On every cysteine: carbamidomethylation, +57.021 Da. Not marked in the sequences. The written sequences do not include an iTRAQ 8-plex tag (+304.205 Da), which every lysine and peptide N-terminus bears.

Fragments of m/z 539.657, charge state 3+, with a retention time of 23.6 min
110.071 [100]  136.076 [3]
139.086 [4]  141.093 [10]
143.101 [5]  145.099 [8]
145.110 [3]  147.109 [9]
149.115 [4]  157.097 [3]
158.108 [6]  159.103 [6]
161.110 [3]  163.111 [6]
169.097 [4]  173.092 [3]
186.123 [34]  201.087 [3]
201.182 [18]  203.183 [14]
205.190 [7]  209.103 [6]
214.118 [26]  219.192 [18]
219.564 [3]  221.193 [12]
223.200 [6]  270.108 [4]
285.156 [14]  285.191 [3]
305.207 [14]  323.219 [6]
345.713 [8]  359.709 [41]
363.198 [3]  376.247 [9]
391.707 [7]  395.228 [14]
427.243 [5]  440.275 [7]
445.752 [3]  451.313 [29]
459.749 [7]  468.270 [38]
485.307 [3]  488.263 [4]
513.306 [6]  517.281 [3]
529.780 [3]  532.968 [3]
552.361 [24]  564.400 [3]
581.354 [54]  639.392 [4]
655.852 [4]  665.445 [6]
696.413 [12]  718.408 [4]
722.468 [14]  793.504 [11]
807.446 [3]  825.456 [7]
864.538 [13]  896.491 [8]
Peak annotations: y1 at 451.313 | y2 at 564.400 | y3 at 665.445 | b1 at 376.247 | b2 at 513.306 | b4++ at 363.198 | b5++ at 391.707 | a2 at 485.307 | internal-PDG at 270.108 | imm(H) at 110.071
Best candidate: AHPDGVATIK
Assignment confidence: 0.99
PTMs: only the fixed ones
Molecular formula: C58[13C]14H121N19[15N]2O20
Bonds covered: 7 of 9
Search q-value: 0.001
Source protein: Putative microtubule-actin cross-linking factor 1 isoform X7 (C7M84_001425, A0A423TTQ8)
Species: Penaeus vannamei

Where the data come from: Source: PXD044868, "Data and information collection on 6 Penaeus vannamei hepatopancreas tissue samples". The sample derives from Penaeus vannamei. Sample conditions: material: hepatopancreas; treatment: white spot syndrome virus infection; time: 12 h post infection. Protease: trypsin. Spectra from Q Exactive HF.